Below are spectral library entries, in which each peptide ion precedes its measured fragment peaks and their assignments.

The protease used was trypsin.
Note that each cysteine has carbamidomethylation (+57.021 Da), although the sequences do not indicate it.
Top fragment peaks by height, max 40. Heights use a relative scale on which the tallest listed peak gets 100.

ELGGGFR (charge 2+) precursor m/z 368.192
112.083   2
113.071   1
120.080   5 F immonium
172.076   2
175.122   6 y1
191.115   2
197.131   33
215.141   10 a2
225.123   20 b2-H2O
243.132   3 b2
247.129   3 y5^2
254.162   3
272.169   3
303.678   3
322.190   32 y2
351.175   4
419.207   11 y4-NH3
422.566   7
436.232   10 y4
459.192   3
460.286   3
476.224   46 y5-NH3
477.243   4
493.252   100 y5
498.245   2
504.212   3
515.264   2
517.301   5
522.328   2
539.316   2
543.260   3 b6-H2O
571.288   2
588.345   1
589.308   1 y6-NH3
606.341   7 y6
609.327   3
617.334   1
700.336   20
717.378   16
735.384   42 precursor
Probability: 99%

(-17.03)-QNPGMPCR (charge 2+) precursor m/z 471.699
129.105   3
155.083   3 internal-PG
173.130   7
197.117   4
201.126   6
226.079   3 b2
228.140   4
267.109   5
299.166   7
323.125   7
336.206   5
374.229   5
380.161   47 b4
405.198   10
415.180   7 y3-NH3
432.201   100 y3
435.196   20
447.197   5
463.193   9 precursor-NH3^2
511.203   8 b5
560.324   3
563.244   15 y4
607.301   13
620.274   15 y5
644.383   15
645.404   2
671.403   7
717.320   49 y6
717.324   9
742.433   3
747.452   14
758.473   9
767.389   3
768.315   2
772.435   6
779.458   3
787.399   3
894.544   2
1116.548   2
1118.643   10
Probability: 99%